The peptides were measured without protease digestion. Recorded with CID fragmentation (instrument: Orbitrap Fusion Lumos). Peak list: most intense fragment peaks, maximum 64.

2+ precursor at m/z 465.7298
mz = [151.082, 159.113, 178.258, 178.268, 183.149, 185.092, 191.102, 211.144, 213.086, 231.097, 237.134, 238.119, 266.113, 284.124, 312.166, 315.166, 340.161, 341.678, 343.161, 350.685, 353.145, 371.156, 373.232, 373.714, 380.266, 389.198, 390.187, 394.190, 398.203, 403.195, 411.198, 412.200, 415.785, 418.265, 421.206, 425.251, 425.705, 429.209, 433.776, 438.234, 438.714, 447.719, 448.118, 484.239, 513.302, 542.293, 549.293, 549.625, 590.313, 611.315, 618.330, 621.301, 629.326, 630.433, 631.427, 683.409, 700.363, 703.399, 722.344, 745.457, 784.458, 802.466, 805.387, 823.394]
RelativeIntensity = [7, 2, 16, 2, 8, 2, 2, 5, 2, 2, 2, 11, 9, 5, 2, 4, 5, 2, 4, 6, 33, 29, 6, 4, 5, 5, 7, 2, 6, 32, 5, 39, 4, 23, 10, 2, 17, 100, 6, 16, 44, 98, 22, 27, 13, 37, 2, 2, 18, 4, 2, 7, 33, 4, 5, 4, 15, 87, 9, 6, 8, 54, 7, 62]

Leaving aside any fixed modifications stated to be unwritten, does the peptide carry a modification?
No, nothing to report.

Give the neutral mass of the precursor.
The m/z less the proton mass (1.00728), all multiplied by 2, is 929.445 Da.

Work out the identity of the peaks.
191.102: y2
429.209: y4
542.293: y5
629.326: y6
315.166: y6++
700.363: y7
350.685: y7++
231.097: b2
421.206: b8++
411.198: y4-H2O
611.315: y6-H2O
341.678: y7-H2O++
213.086: b2-H2O
284.124: b3-H2O
371.156: b4-H2O
484.239: b5-H2O
621.301: b6-H2O
722.344: b7-H2O
823.394: b8-H2O
412.200: b8-H2O++
340.161: int. HTT

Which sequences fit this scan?
* ETASIHTTA, 99%

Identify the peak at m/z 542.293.
The peak at m/z 542.293 is assigned to y5, which represents the last 5 residues (IHTTA), charge 1+.

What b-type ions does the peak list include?
b2 and b8.